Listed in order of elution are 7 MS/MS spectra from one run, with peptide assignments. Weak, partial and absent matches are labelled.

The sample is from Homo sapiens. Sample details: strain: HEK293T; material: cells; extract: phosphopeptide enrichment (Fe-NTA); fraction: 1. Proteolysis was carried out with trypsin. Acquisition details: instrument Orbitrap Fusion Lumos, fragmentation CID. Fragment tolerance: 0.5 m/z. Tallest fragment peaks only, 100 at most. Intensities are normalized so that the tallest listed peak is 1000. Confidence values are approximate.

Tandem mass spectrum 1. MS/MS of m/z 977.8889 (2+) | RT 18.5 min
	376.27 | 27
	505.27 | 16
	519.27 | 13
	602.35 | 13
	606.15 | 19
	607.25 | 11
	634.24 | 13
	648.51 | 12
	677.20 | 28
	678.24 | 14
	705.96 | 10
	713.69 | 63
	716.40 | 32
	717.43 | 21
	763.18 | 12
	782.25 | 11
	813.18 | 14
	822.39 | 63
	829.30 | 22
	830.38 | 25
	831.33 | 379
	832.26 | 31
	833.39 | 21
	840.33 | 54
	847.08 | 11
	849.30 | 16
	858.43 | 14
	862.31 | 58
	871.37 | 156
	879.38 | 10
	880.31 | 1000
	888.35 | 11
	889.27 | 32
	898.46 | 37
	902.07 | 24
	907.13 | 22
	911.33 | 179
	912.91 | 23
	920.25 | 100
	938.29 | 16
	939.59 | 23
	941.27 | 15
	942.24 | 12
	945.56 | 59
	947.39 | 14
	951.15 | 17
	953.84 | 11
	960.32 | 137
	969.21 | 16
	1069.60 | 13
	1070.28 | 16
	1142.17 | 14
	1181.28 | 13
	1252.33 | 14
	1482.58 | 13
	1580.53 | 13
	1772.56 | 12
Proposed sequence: [+229.1629]-GS[+79.9663]DS[+79.9663]DSEGDNPEK[+229.1629] (70%) or [+229.1629]-GSDS[+79.9663]DS[+79.9663]EGDNPEK[+229.1629] (20%) or [+229.1629]-GS[+79.9663]DSDS[+79.9663]EGDNPEK[+229.1629] (10%)
Protein match: Vacuolar protein sorting-associated protein 4A (VPS4A, Q9UN37); Taxon: Homo sapiens
Labelled peaks for the first candidate:
376.27,y1 +K[+229.1629]
716.40,y4 +NPE
831.33,y5 +D
871.37,y6-NH3
840.33,b6-H3PO4
920.25,b6-H2O
832.26,y5 13C

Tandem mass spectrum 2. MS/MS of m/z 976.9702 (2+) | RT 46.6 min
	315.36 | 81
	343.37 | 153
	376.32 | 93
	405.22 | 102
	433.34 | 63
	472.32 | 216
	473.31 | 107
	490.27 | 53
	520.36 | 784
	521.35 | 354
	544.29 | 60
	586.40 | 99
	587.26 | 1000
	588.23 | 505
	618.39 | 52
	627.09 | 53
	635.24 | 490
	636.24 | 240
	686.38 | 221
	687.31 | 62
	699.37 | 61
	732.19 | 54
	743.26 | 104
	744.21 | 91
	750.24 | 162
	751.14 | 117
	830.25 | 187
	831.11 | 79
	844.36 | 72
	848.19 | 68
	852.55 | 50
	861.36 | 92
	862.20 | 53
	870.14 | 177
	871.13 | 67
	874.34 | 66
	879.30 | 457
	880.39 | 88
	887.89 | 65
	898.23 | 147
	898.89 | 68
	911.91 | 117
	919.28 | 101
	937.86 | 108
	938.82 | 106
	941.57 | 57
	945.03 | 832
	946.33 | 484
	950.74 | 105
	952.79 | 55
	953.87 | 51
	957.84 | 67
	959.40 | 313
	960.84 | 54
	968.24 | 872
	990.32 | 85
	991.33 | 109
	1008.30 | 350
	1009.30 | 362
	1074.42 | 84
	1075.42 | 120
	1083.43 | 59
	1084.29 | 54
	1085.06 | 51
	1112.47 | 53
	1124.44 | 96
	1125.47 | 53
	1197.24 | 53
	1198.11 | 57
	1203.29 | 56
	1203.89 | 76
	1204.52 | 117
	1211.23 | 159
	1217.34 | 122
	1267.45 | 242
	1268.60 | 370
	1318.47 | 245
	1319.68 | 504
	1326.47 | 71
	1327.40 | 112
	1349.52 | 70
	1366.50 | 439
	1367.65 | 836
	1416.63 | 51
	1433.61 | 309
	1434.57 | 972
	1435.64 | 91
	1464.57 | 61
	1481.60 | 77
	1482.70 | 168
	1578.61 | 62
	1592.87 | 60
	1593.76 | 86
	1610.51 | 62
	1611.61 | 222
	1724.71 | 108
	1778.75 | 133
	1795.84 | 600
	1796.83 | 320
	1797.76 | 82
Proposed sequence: [+229.1629]-IEDVGSDEEDDSGK[+229.1629] (99%)
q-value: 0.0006
Labelled peaks:
376.32,y1 +K[+229.1629]
433.34,y2 +G
520.36,y3 +S
635.24,y4 +D
750.24,y5 +D
879.30,y6 +E
1008.30,y7 +E
1267.45,y10 +GSD
1366.50,y11 +V
1481.60,y12 +D
1610.51,y13 +E
472.32,b2 +[+229.1629]-IE
587.26,b3 +D
686.38,b4 +V
743.26,b5 +G
830.25,b6 +S
1074.42,b8 +DE
1318.47,b10 +ED
1433.61,b11 +D
861.36,y6-H2O
990.32,y7-H2O
991.33,y7-NH3
1349.52,y11-NH3
1464.57,y12-NH3
968.24,parent-H2O++
521.35,y3 13C
588.23,b3 13C
636.24,y4 13C
687.31,b4 13C
831.11,b6 13C
880.39,y6 13C

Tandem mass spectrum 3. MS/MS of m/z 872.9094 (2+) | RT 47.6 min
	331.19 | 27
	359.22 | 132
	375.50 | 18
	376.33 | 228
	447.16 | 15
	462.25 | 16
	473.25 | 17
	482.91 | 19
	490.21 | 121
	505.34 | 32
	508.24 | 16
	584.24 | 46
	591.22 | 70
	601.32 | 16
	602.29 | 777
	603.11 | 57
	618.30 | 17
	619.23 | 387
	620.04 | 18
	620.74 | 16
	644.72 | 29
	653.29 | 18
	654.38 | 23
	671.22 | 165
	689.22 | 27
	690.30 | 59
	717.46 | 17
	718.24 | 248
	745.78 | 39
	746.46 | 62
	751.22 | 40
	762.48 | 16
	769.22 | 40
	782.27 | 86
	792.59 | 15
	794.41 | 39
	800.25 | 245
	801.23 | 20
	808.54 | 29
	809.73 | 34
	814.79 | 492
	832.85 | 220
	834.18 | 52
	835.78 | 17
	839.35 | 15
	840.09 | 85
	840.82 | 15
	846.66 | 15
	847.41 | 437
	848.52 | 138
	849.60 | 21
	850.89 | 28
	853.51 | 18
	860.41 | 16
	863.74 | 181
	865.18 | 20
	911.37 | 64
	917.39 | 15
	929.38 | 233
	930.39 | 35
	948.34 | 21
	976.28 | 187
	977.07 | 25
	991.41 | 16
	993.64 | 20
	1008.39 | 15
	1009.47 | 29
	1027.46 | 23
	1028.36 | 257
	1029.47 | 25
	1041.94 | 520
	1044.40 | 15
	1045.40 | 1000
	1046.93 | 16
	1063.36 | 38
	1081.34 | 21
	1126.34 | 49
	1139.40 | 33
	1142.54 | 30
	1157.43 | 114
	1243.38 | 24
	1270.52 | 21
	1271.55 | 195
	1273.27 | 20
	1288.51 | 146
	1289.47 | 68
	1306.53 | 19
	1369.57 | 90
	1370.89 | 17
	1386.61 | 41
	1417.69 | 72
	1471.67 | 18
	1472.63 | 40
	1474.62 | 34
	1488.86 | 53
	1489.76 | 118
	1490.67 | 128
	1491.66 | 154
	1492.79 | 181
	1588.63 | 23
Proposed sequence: [+229.1629]-EMEVEES[+79.9663]PEK[+229.1629] (99%)
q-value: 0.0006; Protein match: Formin-binding protein 4 (FNBP4, Q8N3X1); Taxon: Homo sapiens
Labelled peaks:
376.33,y1 +K[+229.1629]
505.34,y2 +E
602.29,y3 +P
769.22,y4 +S[+79.9663]
1027.46,y6 +EE
1386.61,y9 +MEV
359.22,b1 +[+229.1629]-E
490.21,b2 +M
619.23,b3 +E
718.24,b4 +V
847.41,b5 +E
976.28,b6 +E
1369.57,b9 +S[+79.9663]PE
584.24,y3-H2O
671.22,y4-H3PO4
751.22,y4-H2O
800.25,y5-H3PO4
929.38,y6-H3PO4
1009.47,y6-H2O
1028.36,y7-H3PO4
1157.43,y8-H3PO4
1288.51,y9-H3PO4
1045.40,b7-H3PO4
1142.54,b8-H3PO4
1271.55,b9-H3PO4
331.19,a1
591.22,a3
690.30,a4
948.34,a6
863.74,parent-H2O++
603.11,y3 13C
620.04,b3 13C
801.23,y5-H3PO4 13C
848.52,b5 13C
930.39,y6-H3PO4 13C
1029.47,y7-H3PO4 13C
1289.47,y9-H3PO4 13C

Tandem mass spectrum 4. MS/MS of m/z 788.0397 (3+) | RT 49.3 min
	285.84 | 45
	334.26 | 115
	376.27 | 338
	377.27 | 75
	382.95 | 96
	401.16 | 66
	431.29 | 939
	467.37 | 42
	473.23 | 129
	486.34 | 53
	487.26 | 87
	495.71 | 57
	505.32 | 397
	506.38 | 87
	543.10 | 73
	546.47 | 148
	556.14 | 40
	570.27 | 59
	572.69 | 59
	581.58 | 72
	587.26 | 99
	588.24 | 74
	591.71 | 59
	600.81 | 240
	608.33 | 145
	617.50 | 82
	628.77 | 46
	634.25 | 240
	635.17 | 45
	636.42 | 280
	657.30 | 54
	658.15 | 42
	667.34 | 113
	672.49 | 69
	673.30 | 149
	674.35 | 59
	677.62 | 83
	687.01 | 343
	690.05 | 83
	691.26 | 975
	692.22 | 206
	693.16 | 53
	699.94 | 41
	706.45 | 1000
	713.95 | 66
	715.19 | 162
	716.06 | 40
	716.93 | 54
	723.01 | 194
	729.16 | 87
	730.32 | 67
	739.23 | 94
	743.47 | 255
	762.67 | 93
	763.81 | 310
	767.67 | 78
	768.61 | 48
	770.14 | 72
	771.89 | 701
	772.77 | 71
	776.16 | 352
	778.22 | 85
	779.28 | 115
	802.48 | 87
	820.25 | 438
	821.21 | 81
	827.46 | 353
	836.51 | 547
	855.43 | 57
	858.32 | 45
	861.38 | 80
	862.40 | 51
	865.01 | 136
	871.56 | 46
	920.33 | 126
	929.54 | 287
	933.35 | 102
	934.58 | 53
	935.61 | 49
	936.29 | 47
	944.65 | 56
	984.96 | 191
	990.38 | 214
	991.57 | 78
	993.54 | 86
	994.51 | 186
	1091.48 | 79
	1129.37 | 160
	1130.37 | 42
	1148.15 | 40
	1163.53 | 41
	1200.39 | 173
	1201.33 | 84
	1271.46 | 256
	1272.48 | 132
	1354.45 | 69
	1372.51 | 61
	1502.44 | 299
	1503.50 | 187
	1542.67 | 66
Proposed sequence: [+229.1629]-GTEASS[+79.9663]GTEAATGLEGEEK[+229.1629] (50%) or [+229.1629]-GTEAS[+79.9663]SGTEAATGLEGEEK[+229.1629] (30%) or [+229.1629]-GT[+79.9663]EASSGTEAATGLEGEEK[+229.1629] (15%)
Protein match: pre-rRNA 2'-O-ribose RNA methyltransferase FTSJ3 (FTSJ3, Q8IY81); Taxon: Homo sapiens
Labelled peaks for the first candidate:
376.27,y1 +K[+229.1629]
505.32,y2 +E
634.25,y3 +E
691.26,y4 +G
820.25,y5 +E
933.35,y6 +L
990.38,y7 +G
495.71,y7++
1091.48,y8 +T
546.47,y8++
617.50,y10++ +AA
588.24,b4
1129.37,b9
1200.39,b10 +A
600.81,b10++
1271.46,b11 +A
636.42,b11++
1372.51,b12 +T
687.01,b12++
715.19,b13++ +G
1542.67,b14 +L
771.89,b14++
836.51,b15++ +E
865.01,b16++ +G
929.54,b17++ +E
487.26,y2-H2O
572.69,y9-H2O++
608.33,y10-H2O++
570.27,b4-H2O
657.30,b5-H2O
556.14,b9-H2O++
591.71,b10-H2O++
587.26,b11-H3PO4++
1354.45,b12-H2O
706.45,b13-H2O++
723.01,b14-H3PO4++
827.46,b15-H2O++
920.33,b17-H2O++
984.96,b18-H2O++
377.27,y1 13C
506.38,y2 13C
635.17,y3 13C
692.22,y4 13C
821.21,y5 13C
991.57,y7 13C
1130.37,b9 13C
1201.33,b10 13C
1272.48,b11 13C

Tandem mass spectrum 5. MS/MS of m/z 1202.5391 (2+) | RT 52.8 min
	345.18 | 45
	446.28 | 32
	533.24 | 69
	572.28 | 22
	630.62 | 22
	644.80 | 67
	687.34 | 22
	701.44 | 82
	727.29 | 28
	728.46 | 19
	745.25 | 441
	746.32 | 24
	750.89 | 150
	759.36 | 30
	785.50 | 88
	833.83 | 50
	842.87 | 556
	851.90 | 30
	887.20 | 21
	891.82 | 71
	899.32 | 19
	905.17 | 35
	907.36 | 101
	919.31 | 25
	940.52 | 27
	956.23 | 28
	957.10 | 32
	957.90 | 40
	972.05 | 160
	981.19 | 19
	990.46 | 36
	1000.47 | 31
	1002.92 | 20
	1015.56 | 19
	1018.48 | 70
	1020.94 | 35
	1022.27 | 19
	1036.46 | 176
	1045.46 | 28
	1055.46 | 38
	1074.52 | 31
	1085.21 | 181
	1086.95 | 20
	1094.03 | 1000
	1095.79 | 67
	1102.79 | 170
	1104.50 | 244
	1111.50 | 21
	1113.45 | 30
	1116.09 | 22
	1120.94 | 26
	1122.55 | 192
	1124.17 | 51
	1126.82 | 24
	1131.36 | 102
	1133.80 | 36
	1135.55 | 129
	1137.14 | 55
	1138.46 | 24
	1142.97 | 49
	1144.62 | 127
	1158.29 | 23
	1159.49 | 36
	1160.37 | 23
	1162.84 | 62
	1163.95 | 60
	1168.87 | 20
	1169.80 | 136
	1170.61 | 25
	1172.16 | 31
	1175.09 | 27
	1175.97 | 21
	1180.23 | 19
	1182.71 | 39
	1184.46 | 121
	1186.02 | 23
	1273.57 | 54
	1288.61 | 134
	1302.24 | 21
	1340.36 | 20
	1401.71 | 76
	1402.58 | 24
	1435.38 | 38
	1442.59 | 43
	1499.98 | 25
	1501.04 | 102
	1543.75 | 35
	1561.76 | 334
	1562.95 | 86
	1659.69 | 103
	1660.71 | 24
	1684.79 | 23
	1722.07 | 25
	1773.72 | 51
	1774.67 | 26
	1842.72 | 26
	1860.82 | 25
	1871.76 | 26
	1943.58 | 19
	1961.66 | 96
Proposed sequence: [+229.1629]-DTSPDK[+229.1629]GELVS[+79.9663]DEEEDT (99%)
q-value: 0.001; Protein match: TBC1 domain family member 2B (TBC1D2B, Q9UPU7); Taxon: Homo sapiens
Labelled peaks:
1659.69,y12
1871.76,y14 +PD
345.18,b1 +[+229.1629]-D
446.28,b2 +T
533.24,b3 +S
745.25,b5 +PD
1102.79,b6 +K[+229.1629]
1159.49,b7 +G
1288.61,b8 +E
1401.71,b9 +L
701.44,b9++
1501.04,b10 +V
750.89,b10++
905.17,y8-H3PO4
1018.48,y9-H3PO4
1561.76,y12-H3PO4
1773.72,y14-H3PO4
1860.82,y15-H3PO4
1961.66,y16-H3PO4
727.29,b5-H2O
785.50,b11-H3PO4++
1684.79,b12-H3PO4
842.87,b12-H3PO4++
907.36,b13-H3PO4++
972.05,b14-H3PO4++
1036.46,b15-H3PO4++
1094.03,b16-H3PO4++
1074.52,a6
746.32,b5 13C
1160.37,b7 13C
1402.58,b9 13C
1562.95,y12-H3PO4 13C
1660.71,y12 13C

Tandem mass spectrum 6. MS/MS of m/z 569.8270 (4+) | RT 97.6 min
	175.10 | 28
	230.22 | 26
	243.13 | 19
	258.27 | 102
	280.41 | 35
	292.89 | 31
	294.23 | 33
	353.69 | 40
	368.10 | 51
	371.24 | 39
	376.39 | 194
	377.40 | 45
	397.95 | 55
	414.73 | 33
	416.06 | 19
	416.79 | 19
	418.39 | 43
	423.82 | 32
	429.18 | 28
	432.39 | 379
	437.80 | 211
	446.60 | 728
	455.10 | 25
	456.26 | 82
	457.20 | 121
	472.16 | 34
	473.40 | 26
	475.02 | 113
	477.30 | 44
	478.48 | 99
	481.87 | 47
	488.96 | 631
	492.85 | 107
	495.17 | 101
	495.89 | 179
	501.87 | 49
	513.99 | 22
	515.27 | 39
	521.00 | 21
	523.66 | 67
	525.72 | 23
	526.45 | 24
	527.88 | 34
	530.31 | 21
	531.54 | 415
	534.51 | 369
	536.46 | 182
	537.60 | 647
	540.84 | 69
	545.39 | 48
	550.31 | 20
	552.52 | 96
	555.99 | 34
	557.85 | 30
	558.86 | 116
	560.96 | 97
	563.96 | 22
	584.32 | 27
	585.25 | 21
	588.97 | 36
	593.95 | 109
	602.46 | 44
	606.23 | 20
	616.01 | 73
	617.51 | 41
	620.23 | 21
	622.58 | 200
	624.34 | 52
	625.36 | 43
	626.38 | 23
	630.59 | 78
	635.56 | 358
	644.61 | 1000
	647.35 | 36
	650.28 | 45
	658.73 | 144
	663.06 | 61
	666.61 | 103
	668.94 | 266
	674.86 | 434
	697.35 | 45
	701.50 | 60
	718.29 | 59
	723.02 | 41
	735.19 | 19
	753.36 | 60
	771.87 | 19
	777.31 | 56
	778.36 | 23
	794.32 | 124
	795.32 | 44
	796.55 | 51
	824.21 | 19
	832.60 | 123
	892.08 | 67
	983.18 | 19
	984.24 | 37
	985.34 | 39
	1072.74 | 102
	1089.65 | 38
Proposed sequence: [+229.1629]-K[+229.1629]FELLPTPPLS[+79.9663]PSRR (95%)
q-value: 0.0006; Protein match: Myc proto-oncogene protein (MYC, P01106); Taxon: Homo sapiens
Labelled peaks:
175.10,y1 +R
418.39,y3 +SR
515.27,y4 +P
258.27,y4++
495.17,y8++
432.39,b3++ +[+229.1629]-K[+229.1629]FE
488.96,b4++ +L
593.95,b6++ +LP
644.61,b7++ +T
584.32,y5-H3PO4
697.35,y6-H3PO4
794.32,y7-H3PO4
437.80,y7-H2O++
658.73,y12-H3PO4++
531.54,y14-H3PO4+++
1072.74,b5-NH3
635.56,b7-H2O++
832.60,b11-H3PO4++
668.94,b14-H3PO4+++
446.60,y7++ or y8-H3PO4++

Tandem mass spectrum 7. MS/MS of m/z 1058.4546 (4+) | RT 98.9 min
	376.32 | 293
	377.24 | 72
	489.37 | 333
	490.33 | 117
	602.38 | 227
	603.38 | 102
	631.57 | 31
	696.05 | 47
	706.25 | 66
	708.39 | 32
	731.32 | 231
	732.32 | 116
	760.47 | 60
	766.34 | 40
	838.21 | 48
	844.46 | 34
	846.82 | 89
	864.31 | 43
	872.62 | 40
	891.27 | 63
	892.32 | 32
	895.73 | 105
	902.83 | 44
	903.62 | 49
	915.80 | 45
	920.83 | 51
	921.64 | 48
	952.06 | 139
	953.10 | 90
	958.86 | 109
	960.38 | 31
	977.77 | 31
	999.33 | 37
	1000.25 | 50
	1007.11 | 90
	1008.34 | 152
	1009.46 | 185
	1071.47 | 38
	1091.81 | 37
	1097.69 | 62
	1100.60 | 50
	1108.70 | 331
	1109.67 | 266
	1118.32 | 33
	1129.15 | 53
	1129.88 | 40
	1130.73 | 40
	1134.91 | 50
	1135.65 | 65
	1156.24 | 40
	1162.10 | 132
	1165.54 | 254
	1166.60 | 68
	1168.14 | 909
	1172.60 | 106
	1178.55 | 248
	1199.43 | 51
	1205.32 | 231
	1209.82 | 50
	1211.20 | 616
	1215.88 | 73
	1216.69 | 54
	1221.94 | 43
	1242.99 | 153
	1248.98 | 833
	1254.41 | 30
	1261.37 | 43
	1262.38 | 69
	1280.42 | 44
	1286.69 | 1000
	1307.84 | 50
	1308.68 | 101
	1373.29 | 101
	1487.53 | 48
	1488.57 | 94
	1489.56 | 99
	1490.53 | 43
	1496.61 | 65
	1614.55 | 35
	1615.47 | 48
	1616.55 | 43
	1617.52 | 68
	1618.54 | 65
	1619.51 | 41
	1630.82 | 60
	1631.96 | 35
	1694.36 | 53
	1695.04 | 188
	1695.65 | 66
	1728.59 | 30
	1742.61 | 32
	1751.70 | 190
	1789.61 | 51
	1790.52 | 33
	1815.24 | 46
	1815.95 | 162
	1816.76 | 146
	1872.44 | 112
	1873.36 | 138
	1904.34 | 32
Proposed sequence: no reliable match